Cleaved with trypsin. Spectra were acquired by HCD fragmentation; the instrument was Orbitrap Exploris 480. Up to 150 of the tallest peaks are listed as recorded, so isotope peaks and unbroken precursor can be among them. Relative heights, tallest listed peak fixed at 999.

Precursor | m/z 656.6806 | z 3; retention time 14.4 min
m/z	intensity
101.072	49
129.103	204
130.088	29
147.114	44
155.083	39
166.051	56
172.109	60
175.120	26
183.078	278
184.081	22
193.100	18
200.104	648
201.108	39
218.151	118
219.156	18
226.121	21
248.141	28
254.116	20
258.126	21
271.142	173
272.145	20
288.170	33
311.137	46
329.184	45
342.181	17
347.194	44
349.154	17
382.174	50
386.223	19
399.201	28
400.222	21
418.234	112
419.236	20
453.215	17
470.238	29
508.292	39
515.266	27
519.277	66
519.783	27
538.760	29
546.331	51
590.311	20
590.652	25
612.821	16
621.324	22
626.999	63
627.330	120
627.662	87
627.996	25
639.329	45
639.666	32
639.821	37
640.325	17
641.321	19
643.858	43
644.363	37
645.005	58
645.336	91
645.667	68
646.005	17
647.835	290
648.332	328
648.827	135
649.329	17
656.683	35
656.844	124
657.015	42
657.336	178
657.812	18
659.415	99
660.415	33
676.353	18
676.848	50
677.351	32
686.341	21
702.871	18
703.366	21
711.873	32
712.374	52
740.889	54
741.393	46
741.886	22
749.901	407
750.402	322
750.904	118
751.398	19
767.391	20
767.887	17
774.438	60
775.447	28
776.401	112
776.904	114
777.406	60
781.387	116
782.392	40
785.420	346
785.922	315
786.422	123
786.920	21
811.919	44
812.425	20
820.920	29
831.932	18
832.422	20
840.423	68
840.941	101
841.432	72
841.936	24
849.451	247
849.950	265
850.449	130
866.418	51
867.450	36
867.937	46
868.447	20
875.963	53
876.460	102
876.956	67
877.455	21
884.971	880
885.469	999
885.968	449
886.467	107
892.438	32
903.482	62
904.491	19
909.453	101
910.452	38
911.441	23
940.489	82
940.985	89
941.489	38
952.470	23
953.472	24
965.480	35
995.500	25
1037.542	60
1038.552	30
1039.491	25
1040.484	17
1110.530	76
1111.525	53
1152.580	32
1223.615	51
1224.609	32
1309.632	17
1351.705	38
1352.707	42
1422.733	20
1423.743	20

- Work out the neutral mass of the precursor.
  Mass (neutral) 1967.020 Da, computed as (m/z − 1.00728) × 3.

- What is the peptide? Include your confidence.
  AQAQAPDRNIEDLKAEAK
Certainty: near certain, 99%

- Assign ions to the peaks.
  imm(Q) 101.072, y_1-H2O 129.103, y_1-NH3 130.088, y_1 147.114, a_2 172.109, b_2-NH3 183.078, b_2-NH3 iso1 184.081, b_2 200.104, b_2 iso1 201.108, y_2 218.151, y_2 iso1 219.156, b_3-NH3 254.116, b_3 271.142, b_3 iso1 272.145, y_3-H2O 329.184, y_3 347.194, b_4-NH3 382.174, b_4 399.201, y_4-H2O 400.222, y_4 418.234, y_4 iso1 419.236, b_5-NH3 453.215, b_5 470.238, y_5 546.331, y_11^2+ 643.858, y_11^2+ iso1 644.363, precursor^3+ 656.683, precursor^3+ iso1 657.015, y_6 659.415, y_6 iso1 660.415, y_13-H2O^2+ 740.889, y_13-H2O^2+ iso1 741.393, y_13^2+ 749.901, y_13^2+ iso1 750.402, y_13^2+ iso2 750.904, b_14-NH3^2+ 767.391, b_14-NH3^2+ iso1 767.887, y_7 774.438, y_7 iso1 775.447, y_14^2+ 785.420, y_14^2+ iso1 785.922, y_14^2+ iso2 786.422, y_14^2+ iso3 786.920, y_15-NH3^2+ 840.941, y_15^2+ 849.451, y_15^2+ iso1 849.950, y_15^2+ iso2 850.449, y_16-H2O^2+ 875.963, y_16-NH3^2+ 876.460, y_16-NH3^2+ iso1 876.956, y_16-NH3^2+ iso2 877.455, y_16^2+ 884.971, y_16^2+ iso1 885.469, y_16^2+ iso2 885.968, y_16^2+ iso3 886.467, y_8 903.482, y_8 iso1 904.491, y_17-NH3^2+ 940.489, y_17-NH3^2+ iso1 940.985, y_17-NH3^2+ iso2 941.489, b_9 952.470, b_9 iso1 953.472, b_12 1309.632
Likely co-fragmented peptide: QFKQGTDSVFR [z=2] - y_1 175.120, y_4 508.292, y_7 781.387, y_8 909.453, y_9 1037.542